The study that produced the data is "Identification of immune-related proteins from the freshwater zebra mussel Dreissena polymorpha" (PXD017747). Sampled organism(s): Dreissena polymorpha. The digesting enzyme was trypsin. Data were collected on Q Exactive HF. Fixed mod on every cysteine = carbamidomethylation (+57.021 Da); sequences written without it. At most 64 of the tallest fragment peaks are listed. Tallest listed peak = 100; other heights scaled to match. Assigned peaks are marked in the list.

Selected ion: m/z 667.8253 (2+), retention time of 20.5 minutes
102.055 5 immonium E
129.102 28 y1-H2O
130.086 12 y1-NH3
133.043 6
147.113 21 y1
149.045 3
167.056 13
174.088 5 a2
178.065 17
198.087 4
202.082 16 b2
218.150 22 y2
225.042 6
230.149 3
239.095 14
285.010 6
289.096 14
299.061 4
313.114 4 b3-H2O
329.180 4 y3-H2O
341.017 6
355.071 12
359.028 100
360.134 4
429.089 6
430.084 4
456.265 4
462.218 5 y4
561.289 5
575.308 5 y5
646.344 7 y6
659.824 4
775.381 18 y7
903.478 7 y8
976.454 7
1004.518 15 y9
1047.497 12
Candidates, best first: {"NSETKEALDEAK": "near certain, 99%"}
Formula: C54H91N15O24; Explained intensity: 41%; Bonds covered: 9 of 11; Protein: Uncharacterized protein (DPMN_140680, A0A9D4JJ83); Protein positions: 70-81